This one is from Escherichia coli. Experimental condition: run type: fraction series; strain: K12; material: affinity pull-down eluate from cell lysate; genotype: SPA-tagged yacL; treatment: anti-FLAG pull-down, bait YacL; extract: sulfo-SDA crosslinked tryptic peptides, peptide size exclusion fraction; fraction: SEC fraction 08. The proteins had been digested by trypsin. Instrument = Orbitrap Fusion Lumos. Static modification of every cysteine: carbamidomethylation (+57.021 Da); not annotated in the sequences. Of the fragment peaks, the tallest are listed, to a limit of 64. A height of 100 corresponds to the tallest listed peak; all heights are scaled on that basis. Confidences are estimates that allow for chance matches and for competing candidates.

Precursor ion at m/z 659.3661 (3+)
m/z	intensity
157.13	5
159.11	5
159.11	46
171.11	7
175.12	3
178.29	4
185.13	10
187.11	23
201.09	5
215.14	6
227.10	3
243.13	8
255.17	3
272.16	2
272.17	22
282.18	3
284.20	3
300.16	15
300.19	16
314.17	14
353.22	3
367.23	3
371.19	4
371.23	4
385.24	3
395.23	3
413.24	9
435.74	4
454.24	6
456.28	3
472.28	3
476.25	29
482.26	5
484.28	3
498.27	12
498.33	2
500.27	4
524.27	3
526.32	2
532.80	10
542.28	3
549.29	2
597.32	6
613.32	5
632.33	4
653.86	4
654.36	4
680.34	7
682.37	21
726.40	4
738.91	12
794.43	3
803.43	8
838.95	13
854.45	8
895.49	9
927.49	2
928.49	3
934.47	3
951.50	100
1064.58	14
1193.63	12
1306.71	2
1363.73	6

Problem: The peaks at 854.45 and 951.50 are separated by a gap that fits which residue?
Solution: That is a gap of 97.05, so it matches proline (P) (residue mass 97.05).

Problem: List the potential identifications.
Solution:
  SVLAELGLELPGGNKPEPR (99%)

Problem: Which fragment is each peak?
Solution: internal LA-28 157.13, a2 159.11, internal LG 171.11, y1 175.12, internal LA 185.13, b2 187.11, internal AE 201.09, internal EL-28 215.14, internal PE 227.10, internal EL 243.13, y2 272.17, b3-18 282.18, internal VLA 284.20, internal ELG 300.16, b3 300.19, internal LAE 314.17, b4-18 353.22, internal AELG 371.19, b4 371.23, internal VLAE 413.24, internal PGGNK 454.24, a5 472.28, y9(2+) 476.25, b5-18 482.26, y4 498.27, b5 500.27, y10(2+) 532.80, y11(2+) 597.32, y12(2+) 653.86, y12(2+) isotope 654.36, y13(2+) 682.37, y14(2+) 738.91, y15-18(2+) 794.43, y15(2+) 803.43, y16(2+) 838.95, y8 854.45, y17(2+) 895.49, y9-17 934.47, y9 951.50, y10 1064.58, y11 1193.63, y12 1306.71, y13 1363.73

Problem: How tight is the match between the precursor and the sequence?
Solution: Theory gives m/z 659.3652; the error is then +1.3 ppm.

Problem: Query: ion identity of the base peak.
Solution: The ion y9 accounts for m/z 951.50: the last 9 residues (PGGNKPEPR), charge 1+.

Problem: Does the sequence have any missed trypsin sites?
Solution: None were missed.